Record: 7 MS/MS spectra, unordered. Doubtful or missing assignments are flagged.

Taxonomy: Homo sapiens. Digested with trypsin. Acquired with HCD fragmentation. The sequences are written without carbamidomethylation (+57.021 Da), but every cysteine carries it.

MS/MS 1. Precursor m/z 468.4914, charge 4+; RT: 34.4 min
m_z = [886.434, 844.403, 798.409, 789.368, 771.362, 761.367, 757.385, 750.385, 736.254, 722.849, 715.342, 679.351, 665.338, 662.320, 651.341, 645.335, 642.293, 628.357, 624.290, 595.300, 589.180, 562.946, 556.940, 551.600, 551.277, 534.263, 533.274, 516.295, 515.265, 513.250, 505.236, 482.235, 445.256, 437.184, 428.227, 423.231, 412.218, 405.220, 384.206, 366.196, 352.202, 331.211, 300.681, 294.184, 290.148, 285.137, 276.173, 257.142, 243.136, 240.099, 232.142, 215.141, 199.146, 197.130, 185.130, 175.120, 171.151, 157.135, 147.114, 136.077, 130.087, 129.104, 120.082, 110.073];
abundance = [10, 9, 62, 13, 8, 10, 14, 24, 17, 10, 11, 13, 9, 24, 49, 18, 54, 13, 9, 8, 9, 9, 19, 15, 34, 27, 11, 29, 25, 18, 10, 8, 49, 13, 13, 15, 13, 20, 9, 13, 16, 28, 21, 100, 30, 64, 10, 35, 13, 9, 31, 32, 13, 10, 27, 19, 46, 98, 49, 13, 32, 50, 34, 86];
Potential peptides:
#1 ALELDHKN[Deamidated]AQAQQEFK (0.55)
#2 ALELDHKNAQ[Deamidated]AQQEFK (0.40)
Protein: DnaJ homolog subfamily C member 7 (DNAJC7, Q99615) | Taxon: Homo sapiens
Annotation (first sequence): immonium H (110.073), immonium F (120.082), y(1)-H2O (129.104), y(1)-NH3 (130.087), y(1) (147.114), a(2) (157.135), b(2) (185.130), y(2)-H2O (276.173), y(2) (294.184), y(3)-H2O (405.220), y(3) (423.231), y(12)(3+) (482.235), y(4)-H2O (533.274), y(4)-NH3 (534.263), y(14)(3+) (562.946), y(5)-NH3 (662.320), y(11)(2+) (665.338), b(6) (679.351), y(12)(2+) (722.849), y(6) (750.385)

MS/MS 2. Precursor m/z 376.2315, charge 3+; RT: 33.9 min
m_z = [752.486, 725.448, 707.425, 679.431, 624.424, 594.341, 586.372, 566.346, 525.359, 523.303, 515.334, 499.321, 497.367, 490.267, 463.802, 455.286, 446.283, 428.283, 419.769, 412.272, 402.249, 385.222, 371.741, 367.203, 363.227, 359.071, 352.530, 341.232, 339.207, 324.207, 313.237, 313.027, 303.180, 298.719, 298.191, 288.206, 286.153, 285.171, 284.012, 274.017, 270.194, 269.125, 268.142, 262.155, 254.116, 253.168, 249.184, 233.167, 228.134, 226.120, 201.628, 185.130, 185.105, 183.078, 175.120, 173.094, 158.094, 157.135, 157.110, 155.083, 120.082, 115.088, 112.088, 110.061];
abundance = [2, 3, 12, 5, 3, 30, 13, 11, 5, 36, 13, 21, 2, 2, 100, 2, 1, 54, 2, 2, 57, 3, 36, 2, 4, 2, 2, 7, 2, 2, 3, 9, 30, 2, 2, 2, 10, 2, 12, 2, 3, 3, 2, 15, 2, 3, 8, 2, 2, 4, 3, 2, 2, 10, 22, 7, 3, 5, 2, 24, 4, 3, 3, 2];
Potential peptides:
#1 EAALRALVQR (0.99)
Protein: APOBEC1 complementation factor (A1CF, Q9NQ94) | Taxon: Homo sapiens
Annotation: immonium R-NH3 (112.088), y(1)-H2O (157.110), internal-AL-CO (157.135), y(1)-NH3 (158.094), a(2) (173.094), y(1) (175.120), b(2)-H2O (183.078), internal-AL (185.130), y(3)(2+) (201.628), internal-VQ (228.134), b(3)-H2O (254.116), b(5)-H2O(2+) (262.155), internal-LR (270.194), y(2)-H2O (285.171), y(2)-NH3 (286.153), y(2) (303.180), internal-ALR (341.232), y(6)-NH3(2+) (363.227), b(4)-H2O (367.203), y(6)(2+) (371.741), y(3)-NH3 (385.222), y(3) (402.249), internal-AALR (412.272), y(7)-NH3(2+) (419.769), y(7)(2+) (428.283), y(8)-NH3(2+) (455.286), y(8)(2+) (463.802), y(9)(2+) (499.321), y(4) (515.334), b(5)-H2O (523.303), y(5) (586.372), b(6)-H2O (594.341), b(7)-H2O (707.425), y(6)-NH3 (725.448)

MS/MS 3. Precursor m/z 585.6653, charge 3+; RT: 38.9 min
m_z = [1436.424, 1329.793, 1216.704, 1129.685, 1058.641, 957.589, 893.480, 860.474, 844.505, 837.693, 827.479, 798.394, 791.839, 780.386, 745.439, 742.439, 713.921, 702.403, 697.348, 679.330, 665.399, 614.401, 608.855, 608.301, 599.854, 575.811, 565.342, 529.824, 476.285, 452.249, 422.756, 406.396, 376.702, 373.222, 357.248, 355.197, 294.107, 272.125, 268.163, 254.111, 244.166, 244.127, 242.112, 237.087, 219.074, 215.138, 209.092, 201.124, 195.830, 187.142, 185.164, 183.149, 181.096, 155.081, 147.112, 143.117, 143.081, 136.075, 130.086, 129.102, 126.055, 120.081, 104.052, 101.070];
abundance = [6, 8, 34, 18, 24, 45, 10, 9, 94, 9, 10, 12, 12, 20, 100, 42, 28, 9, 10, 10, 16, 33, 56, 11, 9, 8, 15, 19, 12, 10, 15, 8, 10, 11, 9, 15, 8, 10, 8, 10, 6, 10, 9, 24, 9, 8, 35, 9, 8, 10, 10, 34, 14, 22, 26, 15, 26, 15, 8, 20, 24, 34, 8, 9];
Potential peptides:
#1 [Acetyl]-QTGPISATLVMTRPIK (0.99)
Protein: Fibulin-5 (FBLN5, Q9UBX5) | Taxon: Homo sapiens
Annotation: immonium Q (101.070), immonium M (104.052), y(1)-H2O (129.102), y(1)-NH3 (130.086), a(1) (143.081), y(1) (147.112), internal-GP (155.081), internal-TL-CO (187.142), internal-IS (201.124), internal-TL (215.138), a(2) (244.127), b(2)-H2O (254.111), internal-GPI (268.163), b(2) (272.125), internal-GPIS (355.197), y(3) (357.248), y(6)(2+) (373.222), y(7)(2+) (422.756), y(13)(3+) (476.285), y(9)(2+) (529.824), y(10)(2+) (565.342), y(11)-H2O(2+) (599.854), b(6)-H2O (608.301), y(11)(2+) (608.855), y(5) (614.401), y(12)(2+) (665.399), b(7)-H2O (679.330), b(7) (697.348), y(13)(2+) (713.921), y(14)(2+) (742.439), y(6) (745.439), b(8)-H2O (780.386), b(8) (798.394), y(7)-NH3 (827.479), y(7) (844.505), b(9)-H2O (893.480), y(8) (957.589), y(9) (1058.641), y(10) (1129.685), y(11) (1216.704), y(12) (1329.793)

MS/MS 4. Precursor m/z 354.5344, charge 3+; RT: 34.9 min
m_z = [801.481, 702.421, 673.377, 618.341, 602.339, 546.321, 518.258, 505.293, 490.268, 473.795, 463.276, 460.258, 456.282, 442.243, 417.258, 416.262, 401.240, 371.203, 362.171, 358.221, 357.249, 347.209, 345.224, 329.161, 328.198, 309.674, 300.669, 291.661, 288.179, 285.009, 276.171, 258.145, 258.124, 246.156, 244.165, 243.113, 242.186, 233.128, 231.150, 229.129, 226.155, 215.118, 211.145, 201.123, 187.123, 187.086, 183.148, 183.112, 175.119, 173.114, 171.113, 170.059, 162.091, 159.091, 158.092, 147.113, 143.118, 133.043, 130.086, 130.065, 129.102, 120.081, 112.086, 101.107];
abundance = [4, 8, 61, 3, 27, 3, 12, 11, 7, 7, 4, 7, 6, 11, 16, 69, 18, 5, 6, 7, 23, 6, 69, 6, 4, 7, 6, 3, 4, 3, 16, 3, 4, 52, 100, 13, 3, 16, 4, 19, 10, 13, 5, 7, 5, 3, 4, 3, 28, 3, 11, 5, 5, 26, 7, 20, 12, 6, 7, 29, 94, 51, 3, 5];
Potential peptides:
#1 [Acetyl]-AFKAWAVAR (0.99)
Protein: Albumin (ALB, P02768) | Taxon: Homo sapiens
Annotation: immonium K (101.107), immonium R-NH3 (112.086), immonium F (120.081), internal-AV-CO (143.118), y(1)-NH3 (158.092), immonium W (159.091), internal-AV (171.113), y(3)(2+) (173.114), y(1) (175.119), y(2)-NH3 (229.129), a(2) (233.128), b(2)-H2O (243.113), y(2) (246.156), internal-AW (258.124), internal-FK (276.171), y(3)-NH3 (328.198), internal-AWA (329.161), y(3) (345.224), internal-FKA (347.209), b(3)-H2O (371.203), y(7)(2+) (401.240), y(4) (416.262), b(4)-H2O (442.243), b(4) (460.258), y(5) (602.339), y(6) (673.377)

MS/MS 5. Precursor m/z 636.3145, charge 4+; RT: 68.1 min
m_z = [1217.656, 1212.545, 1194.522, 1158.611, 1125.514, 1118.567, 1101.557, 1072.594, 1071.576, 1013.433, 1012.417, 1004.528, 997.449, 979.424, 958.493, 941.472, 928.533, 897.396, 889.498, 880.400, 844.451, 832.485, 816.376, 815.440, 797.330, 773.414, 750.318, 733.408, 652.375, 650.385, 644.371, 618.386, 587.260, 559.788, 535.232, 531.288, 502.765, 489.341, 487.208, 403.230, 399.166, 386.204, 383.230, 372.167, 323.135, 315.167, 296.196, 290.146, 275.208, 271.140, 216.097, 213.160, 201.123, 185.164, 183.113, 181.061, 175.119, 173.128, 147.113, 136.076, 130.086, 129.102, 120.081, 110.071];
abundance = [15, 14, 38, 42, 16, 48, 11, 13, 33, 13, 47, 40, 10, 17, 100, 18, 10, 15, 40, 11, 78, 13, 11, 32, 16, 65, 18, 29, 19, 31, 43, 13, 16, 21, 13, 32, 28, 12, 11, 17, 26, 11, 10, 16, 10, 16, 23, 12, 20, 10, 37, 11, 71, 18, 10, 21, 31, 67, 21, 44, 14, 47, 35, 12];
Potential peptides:
#1 SQYAHYFDLSLVNN[Deamidated]GVDETLKK (0.99)
Protein: 55 kDa erythrocyte membrane protein (MPP1, Q00013) | Taxon: Homo sapiens
Annotation: immonium H (110.071), immonium F (120.081), y(1)-H2O (129.102), y(1)-NH3 (130.086), immonium Y (136.076), y(1) (147.113), b(2) (216.097), y(2) (275.208), internal-YAH (372.167), y(4) (489.341), y(9)(2+) (502.765), internal-YAHY (535.232), y(10)(2+) (559.788), b(5) (587.260), y(5) (618.386), y(6) (733.408), b(6) (750.318), y(7)-NH3 (815.440), y(7) (832.485), y(8) (889.498), b(7) (897.396), y(9) (1004.528), b(8) (1012.417), y(10)-NH3 (1101.557), y(10) (1118.567), b(9) (1125.514), b(10)-H2O (1194.522), b(10) (1212.545), y(11) (1217.656)

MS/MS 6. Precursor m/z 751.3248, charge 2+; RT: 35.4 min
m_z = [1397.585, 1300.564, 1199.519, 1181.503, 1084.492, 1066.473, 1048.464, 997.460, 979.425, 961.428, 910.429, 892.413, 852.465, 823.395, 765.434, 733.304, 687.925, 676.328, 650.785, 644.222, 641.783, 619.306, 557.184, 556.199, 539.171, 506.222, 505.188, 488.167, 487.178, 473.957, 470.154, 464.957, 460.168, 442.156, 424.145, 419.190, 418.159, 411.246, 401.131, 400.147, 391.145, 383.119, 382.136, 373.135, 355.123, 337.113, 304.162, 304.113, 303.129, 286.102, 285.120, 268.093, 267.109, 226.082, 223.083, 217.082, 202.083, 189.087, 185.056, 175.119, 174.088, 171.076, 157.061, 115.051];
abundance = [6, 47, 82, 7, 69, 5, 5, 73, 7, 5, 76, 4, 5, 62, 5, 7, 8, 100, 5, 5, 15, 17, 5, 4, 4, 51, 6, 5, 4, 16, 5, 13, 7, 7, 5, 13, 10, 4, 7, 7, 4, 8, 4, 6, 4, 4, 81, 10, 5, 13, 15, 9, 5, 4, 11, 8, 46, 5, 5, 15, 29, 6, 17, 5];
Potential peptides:
#1 NSTN[Deamidated]SSSFGLSDER (0.99)
Protein: Mitochondrial fission regulator 2 (MTFR2, Q6P444) | Taxon: Homo sapiens
Annotation: internal-ST-H2O (171.076), a(2) (174.088), y(1) (175.119), b(2)-NH3 (185.056), internal-ST (189.087), b(2) (202.083), internal-TN[Deamidated] (217.082), b(3)-H2O (285.120), b(3)-NH3 (286.102), b(3) (303.129), internal-STN[Deamidated] (304.113), y(2) (304.162), internal-STN[Deamidated]S (391.145), b(4)-H2O (400.147), b(4)-NH3 (401.131), b(4) (418.159), y(3) (419.190), b(5)-H2O (487.178), b(5)-NH3 (488.167), b(5) (505.188), y(4) (506.222), y(5) (619.306), y(12)-H2O(2+) (641.783), y(12)(2+) (650.785), y(6) (676.328), y(7) (823.395), y(8)-H2O (892.413), y(8) (910.429), y(9) (997.460), y(10)-H2O (1066.473), y(10) (1084.492), y(11)-H2O (1181.503), y(11) (1199.519), y(12) (1300.564)

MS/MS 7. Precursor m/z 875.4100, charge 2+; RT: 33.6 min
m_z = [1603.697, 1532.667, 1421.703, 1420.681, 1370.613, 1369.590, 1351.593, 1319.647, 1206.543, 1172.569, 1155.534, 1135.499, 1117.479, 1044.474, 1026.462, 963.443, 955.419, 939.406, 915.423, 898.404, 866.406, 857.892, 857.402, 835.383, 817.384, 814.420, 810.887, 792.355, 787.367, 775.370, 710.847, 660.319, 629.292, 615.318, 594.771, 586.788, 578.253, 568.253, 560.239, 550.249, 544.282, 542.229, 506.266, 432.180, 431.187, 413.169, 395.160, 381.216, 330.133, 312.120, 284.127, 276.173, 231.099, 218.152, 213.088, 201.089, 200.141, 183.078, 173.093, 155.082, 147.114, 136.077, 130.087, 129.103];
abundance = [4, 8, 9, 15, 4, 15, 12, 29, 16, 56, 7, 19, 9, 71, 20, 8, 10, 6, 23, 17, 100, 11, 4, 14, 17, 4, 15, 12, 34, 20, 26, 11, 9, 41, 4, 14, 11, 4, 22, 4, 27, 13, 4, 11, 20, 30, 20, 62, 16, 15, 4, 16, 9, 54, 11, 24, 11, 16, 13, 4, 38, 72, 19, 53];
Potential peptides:
#1 EAETFKEQGN[Deamidated]AYYAK (0.99)
Protein: DnaJ homolog subfamily C member 7 (DNAJC7, Q99615) | Taxon: Homo sapiens
Annotation: y(1)-H2O (129.103), y(1)-NH3 (130.087), immonium Y (136.077), y(1) (147.114), a(2) (173.093), b(2)-H2O (183.078), y(2)-H2O (200.141), b(2) (201.089), internal-ET-H2O (213.088), y(2) (218.152), internal-ET (231.099), internal-FK (276.173), b(3)-H2O (312.120), b(3) (330.133), y(3) (381.216), b(4)-H2O (413.169), b(4) (431.187), internal-ETFK (506.266), y(4) (544.282), b(5)-H2O (560.239), b(10)(2+) (568.253), b(5) (578.253), y(10)(2+) (586.788), b(11)-H2O(2+) (594.771), y(5) (615.318), y(11)(2+) (660.319), y(12)(2+) (710.847), y(13)(2+) (775.370), y(7) (787.367), y(14)(2+) (810.887), b(7)-H2O (817.384), b(7) (835.383), prec-H2O(2+) (866.406), y(8)-NH3 (898.404), y(8) (915.423), b(8) (963.443), y(9)-H2O (1026.462), y(9) (1044.474), b(10)-H2O (1117.479), b(10) (1135.499), y(10)-NH3 (1155.534), y(10) (1172.569), b(11) (1206.543), y(11) (1319.647), b(12)-H2O (1351.593), b(12) (1369.590), y(12) (1420.681), b(13) (1532.667), b(14) (1603.697)